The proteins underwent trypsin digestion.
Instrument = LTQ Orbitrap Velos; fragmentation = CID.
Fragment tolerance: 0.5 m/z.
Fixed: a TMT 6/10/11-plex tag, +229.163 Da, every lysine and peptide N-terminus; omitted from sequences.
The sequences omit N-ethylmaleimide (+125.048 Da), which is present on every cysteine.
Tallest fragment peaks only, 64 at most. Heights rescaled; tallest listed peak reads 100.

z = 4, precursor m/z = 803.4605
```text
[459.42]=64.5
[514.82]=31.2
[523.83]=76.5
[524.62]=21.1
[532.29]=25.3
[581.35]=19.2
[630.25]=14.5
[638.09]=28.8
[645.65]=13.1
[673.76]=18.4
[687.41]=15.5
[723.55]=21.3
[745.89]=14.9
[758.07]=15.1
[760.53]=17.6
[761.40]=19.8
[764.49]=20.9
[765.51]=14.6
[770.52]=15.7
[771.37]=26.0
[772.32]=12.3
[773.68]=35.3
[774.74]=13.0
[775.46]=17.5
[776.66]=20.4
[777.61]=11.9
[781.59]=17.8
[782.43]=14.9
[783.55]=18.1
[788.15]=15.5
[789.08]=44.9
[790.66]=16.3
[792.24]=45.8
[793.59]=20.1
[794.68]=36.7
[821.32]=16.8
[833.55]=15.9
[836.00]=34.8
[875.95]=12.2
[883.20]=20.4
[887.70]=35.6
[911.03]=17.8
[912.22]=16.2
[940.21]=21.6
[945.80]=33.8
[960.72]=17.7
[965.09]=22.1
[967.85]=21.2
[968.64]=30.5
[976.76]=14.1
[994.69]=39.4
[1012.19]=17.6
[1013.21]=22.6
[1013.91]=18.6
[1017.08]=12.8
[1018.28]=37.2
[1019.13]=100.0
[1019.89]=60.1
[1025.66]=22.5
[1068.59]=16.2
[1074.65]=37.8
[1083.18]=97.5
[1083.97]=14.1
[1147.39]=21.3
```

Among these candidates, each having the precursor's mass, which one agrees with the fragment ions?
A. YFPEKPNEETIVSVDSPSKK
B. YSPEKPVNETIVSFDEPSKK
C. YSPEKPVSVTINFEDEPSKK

Chosen: C (YSPEKPVSVTINFEDEPSKK).

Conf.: secure, 99%
Fragment annotation: y4^2 at 459.42 | y9^2 at 776.66 | y13^2 at 976.76 | y15^2 at 1074.65 | y16^3 at 836.00 | b5^2 at 532.29 | b9^2 at 723.55 | b12^2 at 887.70 | b14^2 at 1025.66 | b15^2 at 1083.18